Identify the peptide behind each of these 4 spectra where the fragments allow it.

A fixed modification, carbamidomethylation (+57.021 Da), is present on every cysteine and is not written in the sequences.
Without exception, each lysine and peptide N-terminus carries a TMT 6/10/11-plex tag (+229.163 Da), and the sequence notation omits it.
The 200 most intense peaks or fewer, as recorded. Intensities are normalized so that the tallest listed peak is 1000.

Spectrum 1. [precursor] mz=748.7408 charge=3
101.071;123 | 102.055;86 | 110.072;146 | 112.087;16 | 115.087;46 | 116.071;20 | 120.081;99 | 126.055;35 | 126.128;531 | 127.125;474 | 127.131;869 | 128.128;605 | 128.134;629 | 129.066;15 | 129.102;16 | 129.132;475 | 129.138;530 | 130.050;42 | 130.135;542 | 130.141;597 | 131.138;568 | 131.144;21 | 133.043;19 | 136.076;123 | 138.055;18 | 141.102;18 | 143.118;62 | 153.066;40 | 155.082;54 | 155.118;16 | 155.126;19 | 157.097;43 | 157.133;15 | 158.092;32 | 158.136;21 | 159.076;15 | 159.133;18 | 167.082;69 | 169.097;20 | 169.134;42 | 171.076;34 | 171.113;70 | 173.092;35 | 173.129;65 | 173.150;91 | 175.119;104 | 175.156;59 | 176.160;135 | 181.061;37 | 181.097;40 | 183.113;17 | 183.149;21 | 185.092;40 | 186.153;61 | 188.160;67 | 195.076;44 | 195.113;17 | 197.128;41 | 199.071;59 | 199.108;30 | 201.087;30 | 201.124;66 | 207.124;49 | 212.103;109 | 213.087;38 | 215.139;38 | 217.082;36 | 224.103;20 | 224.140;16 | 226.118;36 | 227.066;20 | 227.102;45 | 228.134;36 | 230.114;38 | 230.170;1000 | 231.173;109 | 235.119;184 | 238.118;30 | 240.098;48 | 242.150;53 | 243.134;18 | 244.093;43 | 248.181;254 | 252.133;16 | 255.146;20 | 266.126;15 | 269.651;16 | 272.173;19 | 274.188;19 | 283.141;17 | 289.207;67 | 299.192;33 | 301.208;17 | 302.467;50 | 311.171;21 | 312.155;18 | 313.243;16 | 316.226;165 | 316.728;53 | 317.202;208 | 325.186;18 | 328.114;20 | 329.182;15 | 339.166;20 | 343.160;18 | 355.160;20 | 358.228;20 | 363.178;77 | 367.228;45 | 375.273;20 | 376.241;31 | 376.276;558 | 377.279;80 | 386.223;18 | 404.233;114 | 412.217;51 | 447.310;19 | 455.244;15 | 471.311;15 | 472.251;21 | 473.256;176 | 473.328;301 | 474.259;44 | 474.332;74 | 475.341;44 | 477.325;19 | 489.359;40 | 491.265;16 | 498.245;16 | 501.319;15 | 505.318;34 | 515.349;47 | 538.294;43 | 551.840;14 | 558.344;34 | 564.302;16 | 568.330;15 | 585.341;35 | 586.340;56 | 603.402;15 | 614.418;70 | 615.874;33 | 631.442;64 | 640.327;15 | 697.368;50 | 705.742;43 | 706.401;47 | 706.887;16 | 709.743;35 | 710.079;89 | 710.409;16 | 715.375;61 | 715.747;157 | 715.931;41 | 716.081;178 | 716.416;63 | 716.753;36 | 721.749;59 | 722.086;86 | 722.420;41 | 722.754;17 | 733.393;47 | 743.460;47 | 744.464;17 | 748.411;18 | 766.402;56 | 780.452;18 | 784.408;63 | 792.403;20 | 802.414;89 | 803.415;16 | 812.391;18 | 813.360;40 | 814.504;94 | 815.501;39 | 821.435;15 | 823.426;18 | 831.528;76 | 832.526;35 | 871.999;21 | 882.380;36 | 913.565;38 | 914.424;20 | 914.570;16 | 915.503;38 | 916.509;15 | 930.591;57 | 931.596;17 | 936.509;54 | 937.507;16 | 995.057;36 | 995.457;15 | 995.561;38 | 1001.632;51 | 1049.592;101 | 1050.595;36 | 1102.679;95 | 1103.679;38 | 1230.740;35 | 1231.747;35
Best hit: no peptide assigned
Observed mass: 2243.201 Da

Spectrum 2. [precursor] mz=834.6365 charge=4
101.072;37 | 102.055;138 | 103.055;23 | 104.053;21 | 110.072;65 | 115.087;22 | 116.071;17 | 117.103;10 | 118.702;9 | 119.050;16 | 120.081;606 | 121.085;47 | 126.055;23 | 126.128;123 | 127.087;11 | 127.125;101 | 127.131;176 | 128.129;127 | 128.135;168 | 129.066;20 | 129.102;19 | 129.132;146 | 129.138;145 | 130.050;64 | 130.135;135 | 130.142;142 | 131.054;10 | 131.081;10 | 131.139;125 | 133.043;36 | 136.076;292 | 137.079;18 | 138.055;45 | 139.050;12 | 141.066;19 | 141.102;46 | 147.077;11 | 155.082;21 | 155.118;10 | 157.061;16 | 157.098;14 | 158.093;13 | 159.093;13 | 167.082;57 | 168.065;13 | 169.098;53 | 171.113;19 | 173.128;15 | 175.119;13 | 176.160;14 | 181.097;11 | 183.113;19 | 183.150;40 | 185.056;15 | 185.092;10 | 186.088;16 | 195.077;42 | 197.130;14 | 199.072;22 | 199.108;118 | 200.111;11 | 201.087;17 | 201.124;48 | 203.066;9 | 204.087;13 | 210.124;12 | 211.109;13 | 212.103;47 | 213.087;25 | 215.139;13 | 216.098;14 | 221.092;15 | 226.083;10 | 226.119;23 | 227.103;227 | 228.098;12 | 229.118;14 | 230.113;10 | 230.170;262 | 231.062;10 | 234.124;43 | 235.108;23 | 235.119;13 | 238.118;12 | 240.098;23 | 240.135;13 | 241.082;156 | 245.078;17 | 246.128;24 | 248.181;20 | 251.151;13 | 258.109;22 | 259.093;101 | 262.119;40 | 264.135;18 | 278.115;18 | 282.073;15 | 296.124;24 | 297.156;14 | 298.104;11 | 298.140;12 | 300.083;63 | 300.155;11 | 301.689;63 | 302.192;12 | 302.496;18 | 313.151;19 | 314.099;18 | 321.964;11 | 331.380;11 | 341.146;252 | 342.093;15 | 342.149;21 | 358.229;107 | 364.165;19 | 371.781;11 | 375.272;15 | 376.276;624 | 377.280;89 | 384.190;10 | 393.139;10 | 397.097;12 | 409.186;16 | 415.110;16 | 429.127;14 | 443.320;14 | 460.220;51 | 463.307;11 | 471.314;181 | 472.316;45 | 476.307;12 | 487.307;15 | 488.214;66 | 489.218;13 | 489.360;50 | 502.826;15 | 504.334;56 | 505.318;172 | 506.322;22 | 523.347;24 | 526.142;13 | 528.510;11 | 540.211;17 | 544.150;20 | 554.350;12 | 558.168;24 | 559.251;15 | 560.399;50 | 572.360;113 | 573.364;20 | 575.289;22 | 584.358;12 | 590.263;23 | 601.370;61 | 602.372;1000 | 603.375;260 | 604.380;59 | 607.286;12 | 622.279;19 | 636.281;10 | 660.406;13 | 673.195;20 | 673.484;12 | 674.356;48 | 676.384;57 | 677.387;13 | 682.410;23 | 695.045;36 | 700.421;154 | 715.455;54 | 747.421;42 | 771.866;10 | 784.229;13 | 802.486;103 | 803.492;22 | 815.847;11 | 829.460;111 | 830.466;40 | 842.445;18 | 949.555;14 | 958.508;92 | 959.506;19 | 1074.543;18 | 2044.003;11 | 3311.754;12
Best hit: unassigned
Observed mass: 3334.517 Da

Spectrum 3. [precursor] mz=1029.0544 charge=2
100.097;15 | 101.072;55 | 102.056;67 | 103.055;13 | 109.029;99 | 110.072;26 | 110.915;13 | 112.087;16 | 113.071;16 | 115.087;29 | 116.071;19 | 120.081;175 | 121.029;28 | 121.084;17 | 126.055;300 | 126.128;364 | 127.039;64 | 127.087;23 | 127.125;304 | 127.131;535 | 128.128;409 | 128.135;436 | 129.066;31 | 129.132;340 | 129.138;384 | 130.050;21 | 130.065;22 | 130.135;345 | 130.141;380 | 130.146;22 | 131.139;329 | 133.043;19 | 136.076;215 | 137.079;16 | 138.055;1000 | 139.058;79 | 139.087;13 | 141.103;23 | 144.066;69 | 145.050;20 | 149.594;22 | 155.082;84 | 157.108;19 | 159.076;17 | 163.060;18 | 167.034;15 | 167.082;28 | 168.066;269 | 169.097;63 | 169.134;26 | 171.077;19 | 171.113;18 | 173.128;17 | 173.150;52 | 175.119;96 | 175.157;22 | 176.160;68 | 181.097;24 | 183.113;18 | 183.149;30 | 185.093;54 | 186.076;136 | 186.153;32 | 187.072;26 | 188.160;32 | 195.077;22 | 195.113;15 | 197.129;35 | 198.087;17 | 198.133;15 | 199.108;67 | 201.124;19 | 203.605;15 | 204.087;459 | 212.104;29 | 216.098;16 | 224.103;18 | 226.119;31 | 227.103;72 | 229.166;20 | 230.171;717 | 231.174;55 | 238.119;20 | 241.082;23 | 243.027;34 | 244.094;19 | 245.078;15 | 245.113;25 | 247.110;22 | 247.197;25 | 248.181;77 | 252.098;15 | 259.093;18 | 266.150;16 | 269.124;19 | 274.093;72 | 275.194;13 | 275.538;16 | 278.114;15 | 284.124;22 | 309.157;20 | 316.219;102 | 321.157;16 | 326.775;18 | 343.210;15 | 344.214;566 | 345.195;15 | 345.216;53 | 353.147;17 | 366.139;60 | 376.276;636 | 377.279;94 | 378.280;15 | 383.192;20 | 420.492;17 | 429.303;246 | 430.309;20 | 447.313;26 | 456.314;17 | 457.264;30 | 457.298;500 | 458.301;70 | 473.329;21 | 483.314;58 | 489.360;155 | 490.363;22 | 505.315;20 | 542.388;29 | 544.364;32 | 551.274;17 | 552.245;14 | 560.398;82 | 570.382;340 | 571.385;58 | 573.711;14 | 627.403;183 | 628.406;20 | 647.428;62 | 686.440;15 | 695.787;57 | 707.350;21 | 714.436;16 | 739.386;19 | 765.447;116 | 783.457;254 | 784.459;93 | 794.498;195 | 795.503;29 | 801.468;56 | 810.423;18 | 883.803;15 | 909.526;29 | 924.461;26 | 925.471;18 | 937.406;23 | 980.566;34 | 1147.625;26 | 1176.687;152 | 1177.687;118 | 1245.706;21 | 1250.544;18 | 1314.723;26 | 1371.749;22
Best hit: NIIGSS(+79.97)PVADFSAIK
Confidence in the match: leaning, 70%
Competing matches: NIIGS(+79.97)SPVADFSAIK, doubtful, 25%
Protein: Epidermal growth factor receptor substrate 15 (EPS15, P42566); Location: 319-333; Observed mass: 2056.094 Da
Annotation (best match): F immonium at 120.081, F immonium isotope at 121.084, reporter at 126.128, reporter at 127.125, reporter at 127.131, reporter at 128.128, reporter at 128.135, reporter at 129.132, reporter at 129.138, reporter at 130.135, reporter at 130.141, reporter at 130.146, reporter at 131.139, int SA at 159.076, int PV-CO at 169.134, int IG at 171.113, int AD at 187.072, int PV at 197.129, cleaved tag at 230.171, cleaved tag isotope at 231.174, a1 at 316.219, b1 at 344.214, b1 isotope at 345.216, y1 at 376.276, y1 isotope at 377.279, y1 2nd isotope at 378.280, int PVAD at 383.192, a2 at 429.303, a2 isotope at 430.309, b2 at 457.298, b2 isotope at 458.301, y2 at 489.360, y2 isotope at 490.363, a3 at 542.388, y3 at 560.398, b3 at 570.382, b3 isotope at 571.385, b4 at 627.403, b4 isotope at 628.406, y4 at 647.428, a5 at 686.440, y11-NH3²⁺ at 707.350, b5 at 714.436, b6-H3PO4 at 783.457, b6-H3PO4 isotope at 784.459, y5 at 794.498, y5 isotope at 795.503, y6 at 909.526, y7 at 980.566, y9 at 1176.687, y9 isotope at 1177.687, y10-H3PO4 at 1245.706

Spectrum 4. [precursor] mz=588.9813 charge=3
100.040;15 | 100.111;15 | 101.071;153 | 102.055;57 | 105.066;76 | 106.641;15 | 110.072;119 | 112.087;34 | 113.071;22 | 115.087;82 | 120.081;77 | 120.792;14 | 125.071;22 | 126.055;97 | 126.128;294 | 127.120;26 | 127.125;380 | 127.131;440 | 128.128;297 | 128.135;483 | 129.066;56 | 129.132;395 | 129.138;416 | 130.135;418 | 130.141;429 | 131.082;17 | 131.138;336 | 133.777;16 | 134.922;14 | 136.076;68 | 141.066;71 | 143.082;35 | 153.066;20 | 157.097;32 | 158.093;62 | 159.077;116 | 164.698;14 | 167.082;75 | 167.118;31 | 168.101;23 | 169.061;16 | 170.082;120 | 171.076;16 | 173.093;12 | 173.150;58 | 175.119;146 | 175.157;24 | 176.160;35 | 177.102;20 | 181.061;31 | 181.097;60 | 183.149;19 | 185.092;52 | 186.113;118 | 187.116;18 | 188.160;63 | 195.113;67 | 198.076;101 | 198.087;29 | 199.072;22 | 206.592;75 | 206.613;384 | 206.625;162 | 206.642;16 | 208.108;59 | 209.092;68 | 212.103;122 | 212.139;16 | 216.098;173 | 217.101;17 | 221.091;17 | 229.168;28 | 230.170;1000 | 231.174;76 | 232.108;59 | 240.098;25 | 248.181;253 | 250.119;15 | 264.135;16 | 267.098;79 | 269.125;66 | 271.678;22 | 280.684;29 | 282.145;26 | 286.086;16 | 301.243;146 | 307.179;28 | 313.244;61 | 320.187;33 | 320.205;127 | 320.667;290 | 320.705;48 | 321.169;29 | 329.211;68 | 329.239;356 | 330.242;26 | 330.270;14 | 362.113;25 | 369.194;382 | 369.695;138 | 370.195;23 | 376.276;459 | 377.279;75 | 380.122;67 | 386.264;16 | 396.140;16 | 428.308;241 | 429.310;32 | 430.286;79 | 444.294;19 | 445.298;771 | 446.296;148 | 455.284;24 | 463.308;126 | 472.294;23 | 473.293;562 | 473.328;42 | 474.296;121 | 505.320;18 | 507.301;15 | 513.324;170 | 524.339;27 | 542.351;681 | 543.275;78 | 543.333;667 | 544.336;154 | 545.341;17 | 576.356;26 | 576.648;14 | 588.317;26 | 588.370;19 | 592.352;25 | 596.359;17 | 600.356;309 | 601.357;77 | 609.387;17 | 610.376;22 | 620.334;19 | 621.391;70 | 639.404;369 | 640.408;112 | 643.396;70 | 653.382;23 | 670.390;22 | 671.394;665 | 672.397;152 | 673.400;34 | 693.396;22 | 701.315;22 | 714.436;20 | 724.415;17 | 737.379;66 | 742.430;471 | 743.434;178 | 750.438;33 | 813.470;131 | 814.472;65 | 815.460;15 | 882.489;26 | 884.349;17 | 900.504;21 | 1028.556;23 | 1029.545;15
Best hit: SRS(+79.97)PKQS(+79.97)K
Confidence in the match: leaning, 65%
Competing matches: S(+79.97)RSPKQS(+79.97)K, doubtful, 30%
Observed mass: 1763.922 Da
Annotation (best match): Q immonium at 101.071, R-NH3 immonium at 112.087, reporter at 126.128, reporter at 127.120, reporter at 127.125, reporter at 127.131, reporter at 128.128, reporter at 128.135, reporter at 129.132, reporter at 129.138, reporter at 130.135, reporter at 130.141, reporter at 131.138, cleaved tag at 230.170, cleaved tag isotope at 231.174, b4-H3PO4²⁺ at 320.187, b3²⁺ at 320.667, b3²⁺ isotope at 321.169, b4²⁺ at 369.194, b4²⁺ isotope at 369.695, b4²⁺ 2nd isotope at 370.195, y1 at 376.276, y1 isotope at 377.279, a2 at 445.298, a2 isotope at 446.296, b2-H2O at 455.284, b2 at 473.293, b2 isotope at 474.296, y2 at 543.275, b4-H3PO4 at 639.404, b4-H3PO4 isotope at 640.408, b4 at 737.379, y4 at 1028.556, y4 isotope at 1029.545

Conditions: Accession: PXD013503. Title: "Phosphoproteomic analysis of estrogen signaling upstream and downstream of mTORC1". Sample origin: Homo sapiens. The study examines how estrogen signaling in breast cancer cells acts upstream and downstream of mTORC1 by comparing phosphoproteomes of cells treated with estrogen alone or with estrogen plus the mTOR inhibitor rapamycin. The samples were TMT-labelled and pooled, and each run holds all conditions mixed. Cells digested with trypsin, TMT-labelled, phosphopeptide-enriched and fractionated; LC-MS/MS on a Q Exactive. Run on Q Exactive.